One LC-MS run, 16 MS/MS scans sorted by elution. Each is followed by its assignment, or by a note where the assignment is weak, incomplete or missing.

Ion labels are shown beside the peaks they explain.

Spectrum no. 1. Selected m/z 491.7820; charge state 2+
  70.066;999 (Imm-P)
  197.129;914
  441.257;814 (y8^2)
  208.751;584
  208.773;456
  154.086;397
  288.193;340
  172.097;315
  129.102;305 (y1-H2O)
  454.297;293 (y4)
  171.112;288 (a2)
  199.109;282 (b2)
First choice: TPSDKPPIK
Posterior probability: 0.90
Calculated monoisotopic mass: 981.5495 Da; Explained intensity: 50%; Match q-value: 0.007

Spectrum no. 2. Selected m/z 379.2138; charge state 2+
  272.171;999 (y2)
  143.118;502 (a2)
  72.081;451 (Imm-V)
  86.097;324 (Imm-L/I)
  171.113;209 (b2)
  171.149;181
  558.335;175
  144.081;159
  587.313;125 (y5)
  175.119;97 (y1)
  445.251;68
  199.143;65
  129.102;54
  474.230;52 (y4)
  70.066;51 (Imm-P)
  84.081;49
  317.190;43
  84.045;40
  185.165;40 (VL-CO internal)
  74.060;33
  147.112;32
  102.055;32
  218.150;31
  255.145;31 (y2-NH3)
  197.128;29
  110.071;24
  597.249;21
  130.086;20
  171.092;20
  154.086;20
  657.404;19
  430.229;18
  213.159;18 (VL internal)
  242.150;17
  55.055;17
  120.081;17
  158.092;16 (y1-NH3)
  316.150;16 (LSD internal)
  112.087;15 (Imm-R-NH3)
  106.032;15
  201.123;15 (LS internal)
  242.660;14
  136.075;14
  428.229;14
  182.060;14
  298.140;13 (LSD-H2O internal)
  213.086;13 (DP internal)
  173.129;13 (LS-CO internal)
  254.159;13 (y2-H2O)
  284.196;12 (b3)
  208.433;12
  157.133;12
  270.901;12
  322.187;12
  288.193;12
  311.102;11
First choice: AVLSDPR
Posterior probability: 0.90
Calculated monoisotopic mass: 756.4130 Da; Explained intensity: 70%; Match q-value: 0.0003
Another precursor seems to contribute: VVLQAAR/2 at m/z 378.74, with b2 199.143, y3 317.190, y4 445.251, y5 558.335, y6 657.404

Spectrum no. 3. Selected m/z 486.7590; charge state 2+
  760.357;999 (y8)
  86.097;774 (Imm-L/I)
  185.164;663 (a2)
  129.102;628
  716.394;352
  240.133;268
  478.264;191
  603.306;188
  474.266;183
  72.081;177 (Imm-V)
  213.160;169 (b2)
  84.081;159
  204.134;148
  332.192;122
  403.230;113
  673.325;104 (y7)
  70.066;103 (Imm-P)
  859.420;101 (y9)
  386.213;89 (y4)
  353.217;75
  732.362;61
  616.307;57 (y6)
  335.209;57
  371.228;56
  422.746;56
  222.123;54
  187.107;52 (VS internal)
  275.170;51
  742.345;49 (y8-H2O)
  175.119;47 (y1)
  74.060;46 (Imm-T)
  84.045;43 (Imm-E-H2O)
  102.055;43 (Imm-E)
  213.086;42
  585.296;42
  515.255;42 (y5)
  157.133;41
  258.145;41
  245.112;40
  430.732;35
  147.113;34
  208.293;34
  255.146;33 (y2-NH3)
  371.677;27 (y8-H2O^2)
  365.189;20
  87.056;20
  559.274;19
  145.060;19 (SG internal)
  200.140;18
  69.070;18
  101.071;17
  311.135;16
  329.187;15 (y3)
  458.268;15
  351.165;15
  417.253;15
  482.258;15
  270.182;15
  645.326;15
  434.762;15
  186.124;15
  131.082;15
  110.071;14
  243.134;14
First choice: IVSGTEGGPR
Posterior probability: 0.99
Calculated monoisotopic mass: 971.5036 Da; Explained intensity: 52%; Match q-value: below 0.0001

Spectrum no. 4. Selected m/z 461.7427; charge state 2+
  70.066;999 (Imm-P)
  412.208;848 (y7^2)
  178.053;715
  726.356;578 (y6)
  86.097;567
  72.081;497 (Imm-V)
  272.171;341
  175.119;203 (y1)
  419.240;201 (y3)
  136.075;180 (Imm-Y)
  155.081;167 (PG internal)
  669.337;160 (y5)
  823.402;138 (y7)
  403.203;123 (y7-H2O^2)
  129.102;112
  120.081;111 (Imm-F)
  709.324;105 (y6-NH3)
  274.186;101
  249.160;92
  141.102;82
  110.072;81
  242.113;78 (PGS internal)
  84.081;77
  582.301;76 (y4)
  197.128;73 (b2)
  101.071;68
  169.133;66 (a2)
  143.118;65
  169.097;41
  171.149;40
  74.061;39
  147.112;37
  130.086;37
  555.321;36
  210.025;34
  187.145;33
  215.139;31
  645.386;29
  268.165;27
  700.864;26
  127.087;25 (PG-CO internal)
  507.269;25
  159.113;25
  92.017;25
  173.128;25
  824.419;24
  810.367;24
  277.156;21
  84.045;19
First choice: VPGSYPFR
Posterior probability: 0.99
Calculated monoisotopic mass: 921.4709 Da; Explained intensity: 61%; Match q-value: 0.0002

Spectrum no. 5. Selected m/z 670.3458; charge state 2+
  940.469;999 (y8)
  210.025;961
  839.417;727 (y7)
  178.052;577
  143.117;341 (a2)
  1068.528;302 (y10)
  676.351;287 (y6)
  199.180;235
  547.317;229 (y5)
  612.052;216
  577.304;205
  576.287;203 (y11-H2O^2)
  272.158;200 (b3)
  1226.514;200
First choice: GLTGATYESIATR
Posterior probability: 0.90
Calculated monoisotopic mass: 1338.6779 Da; Explained intensity: 58%; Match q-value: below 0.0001

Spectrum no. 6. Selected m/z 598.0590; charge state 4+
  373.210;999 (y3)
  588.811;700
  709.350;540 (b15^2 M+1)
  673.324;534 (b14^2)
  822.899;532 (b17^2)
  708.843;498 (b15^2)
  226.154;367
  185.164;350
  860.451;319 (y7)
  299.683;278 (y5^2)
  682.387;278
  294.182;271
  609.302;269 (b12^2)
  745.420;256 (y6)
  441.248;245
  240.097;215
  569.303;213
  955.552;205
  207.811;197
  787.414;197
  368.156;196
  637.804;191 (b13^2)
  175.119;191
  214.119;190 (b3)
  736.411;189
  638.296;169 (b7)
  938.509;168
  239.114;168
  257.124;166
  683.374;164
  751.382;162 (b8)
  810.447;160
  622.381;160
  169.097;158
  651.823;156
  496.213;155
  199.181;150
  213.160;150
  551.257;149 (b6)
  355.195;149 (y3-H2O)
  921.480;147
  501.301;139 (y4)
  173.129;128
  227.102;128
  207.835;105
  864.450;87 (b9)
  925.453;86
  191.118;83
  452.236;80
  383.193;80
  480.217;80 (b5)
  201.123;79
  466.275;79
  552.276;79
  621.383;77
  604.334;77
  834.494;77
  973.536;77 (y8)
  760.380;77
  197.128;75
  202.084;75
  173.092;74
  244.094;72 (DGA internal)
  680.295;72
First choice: AAAEHASLLTHDGAAIDFPKPEK
Posterior probability: 0.99
Calculated monoisotopic mass: 2388.2074 Da; Explained intensity: 44%; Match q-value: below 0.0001

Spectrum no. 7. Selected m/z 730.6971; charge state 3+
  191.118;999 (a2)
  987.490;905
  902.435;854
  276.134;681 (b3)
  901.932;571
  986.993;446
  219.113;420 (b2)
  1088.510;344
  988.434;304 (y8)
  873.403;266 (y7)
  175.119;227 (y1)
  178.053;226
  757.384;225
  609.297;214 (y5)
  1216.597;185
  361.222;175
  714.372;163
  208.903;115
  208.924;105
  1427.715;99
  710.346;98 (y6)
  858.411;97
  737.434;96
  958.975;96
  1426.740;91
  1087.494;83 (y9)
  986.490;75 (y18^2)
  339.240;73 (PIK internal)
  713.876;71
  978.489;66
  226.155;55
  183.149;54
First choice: AFGISSDSPIKVDYTAAYER
Posterior probability: 0.90
Calculated monoisotopic mass: 2189.0641 Da; Explained intensity: 41%; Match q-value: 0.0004

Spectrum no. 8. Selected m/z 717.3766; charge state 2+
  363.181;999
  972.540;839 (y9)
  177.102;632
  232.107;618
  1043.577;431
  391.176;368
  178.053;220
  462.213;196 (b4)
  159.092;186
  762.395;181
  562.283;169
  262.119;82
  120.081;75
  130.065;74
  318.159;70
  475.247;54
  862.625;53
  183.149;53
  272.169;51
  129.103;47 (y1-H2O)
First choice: GRM(ox)TDQIAALVDK
Posterior probability: 0.60

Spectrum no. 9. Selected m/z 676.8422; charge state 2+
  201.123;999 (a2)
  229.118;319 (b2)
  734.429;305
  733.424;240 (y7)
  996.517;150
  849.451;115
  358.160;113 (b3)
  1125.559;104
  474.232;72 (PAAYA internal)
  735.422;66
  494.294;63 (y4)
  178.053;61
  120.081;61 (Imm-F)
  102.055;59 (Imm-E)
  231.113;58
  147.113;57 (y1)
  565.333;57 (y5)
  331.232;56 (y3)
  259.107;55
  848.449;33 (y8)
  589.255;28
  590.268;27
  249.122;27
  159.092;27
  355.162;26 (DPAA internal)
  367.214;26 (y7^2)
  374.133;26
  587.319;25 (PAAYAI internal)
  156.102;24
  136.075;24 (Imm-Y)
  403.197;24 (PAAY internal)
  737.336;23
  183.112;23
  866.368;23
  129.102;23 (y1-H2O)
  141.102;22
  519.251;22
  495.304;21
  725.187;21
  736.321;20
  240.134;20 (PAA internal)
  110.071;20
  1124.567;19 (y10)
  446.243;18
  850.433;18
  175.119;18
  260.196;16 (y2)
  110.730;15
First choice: DIEFDPAAYAIK
Posterior probability: 0.99
Calculated monoisotopic mass: 1351.6660 Da; Explained intensity: 63%; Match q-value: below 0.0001

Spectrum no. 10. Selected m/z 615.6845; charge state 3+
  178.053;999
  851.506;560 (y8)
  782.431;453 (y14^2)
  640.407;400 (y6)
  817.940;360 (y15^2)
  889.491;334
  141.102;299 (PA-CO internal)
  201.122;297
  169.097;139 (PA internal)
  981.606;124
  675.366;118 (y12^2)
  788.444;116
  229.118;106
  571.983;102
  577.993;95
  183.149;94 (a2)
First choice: LPATLVFDHPNPLALAR
Posterior probability: 0.90
Calculated monoisotopic mass: 1844.0309 Da; Explained intensity: 53%; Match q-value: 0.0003

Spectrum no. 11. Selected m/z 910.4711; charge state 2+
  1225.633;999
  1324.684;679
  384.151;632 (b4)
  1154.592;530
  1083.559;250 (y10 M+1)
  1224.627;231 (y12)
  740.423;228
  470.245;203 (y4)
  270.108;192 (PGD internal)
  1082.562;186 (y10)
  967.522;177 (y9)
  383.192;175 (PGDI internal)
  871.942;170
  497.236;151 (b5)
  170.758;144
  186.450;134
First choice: NPGDIVAADIDGIVHSAR
Posterior probability: 0.90
Calculated monoisotopic mass: 1818.9224 Da; Explained intensity: 43%; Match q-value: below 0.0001

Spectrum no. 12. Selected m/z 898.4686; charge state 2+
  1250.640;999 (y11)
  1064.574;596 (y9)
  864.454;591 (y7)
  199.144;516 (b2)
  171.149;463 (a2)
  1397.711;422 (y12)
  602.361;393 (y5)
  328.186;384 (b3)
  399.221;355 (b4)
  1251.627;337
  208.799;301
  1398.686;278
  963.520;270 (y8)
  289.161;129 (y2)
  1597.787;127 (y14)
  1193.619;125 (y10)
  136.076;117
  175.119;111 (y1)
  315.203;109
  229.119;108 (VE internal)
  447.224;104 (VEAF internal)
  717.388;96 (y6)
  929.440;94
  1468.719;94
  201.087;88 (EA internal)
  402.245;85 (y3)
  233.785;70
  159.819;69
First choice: VVEAFGETVFDTVINR
Posterior probability: 0.99
Calculated monoisotopic mass: 1794.9152 Da; Explained intensity: 80%; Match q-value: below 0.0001

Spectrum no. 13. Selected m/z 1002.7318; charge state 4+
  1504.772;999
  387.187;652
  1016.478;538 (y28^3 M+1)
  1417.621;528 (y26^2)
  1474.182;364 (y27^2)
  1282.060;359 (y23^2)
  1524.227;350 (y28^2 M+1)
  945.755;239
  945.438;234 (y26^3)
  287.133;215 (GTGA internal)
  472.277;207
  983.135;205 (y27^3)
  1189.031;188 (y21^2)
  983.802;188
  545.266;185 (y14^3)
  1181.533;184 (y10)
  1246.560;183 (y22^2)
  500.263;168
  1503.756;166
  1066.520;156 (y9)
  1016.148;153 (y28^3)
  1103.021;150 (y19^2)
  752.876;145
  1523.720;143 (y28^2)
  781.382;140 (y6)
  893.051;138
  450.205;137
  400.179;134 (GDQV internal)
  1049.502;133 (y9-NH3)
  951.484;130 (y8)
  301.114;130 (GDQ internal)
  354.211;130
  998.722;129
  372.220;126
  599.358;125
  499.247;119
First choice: IGTGAYGDQVVLGTLADGDHFGETTLTHDDGIWEFTAK
Posterior probability: 0.90
Calculated monoisotopic mass: 4006.8861 Da; Explained intensity: 57%; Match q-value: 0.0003

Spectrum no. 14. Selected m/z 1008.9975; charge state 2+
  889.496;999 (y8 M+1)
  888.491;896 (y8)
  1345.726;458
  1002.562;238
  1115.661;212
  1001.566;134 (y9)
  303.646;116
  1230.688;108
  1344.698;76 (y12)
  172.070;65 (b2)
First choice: NGDGESLDDLLPEAFAVVR
Posterior probability: 0.60

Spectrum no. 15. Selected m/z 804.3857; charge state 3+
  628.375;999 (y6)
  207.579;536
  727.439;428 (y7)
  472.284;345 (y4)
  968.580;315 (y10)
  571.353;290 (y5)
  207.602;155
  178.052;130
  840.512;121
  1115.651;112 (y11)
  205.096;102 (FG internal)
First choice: C(cam)FTTQEDADEVFGALVGVPLSR
Posterior probability: 0.90
Calculated monoisotopic mass: 2410.1475 Da; Explained intensity: 73%; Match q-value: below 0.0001

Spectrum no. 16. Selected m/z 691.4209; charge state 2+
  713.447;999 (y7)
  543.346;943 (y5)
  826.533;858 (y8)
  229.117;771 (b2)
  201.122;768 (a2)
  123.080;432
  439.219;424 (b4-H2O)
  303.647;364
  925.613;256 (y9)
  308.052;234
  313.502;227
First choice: EVLDVLGIPSLVK
Posterior probability: 0.90
Calculated monoisotopic mass: 1380.8228 Da; Explained intensity: 80%; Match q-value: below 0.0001

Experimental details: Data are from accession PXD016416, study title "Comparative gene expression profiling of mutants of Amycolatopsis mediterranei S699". Organism of origin: Amycolatopsis mediterranei S699. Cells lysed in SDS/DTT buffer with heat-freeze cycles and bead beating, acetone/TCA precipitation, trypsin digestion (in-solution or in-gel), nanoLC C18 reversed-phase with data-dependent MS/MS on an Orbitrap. Sample conditions: material: cells. The digest was prepared with trypsin. The instrument used was Q Exactive.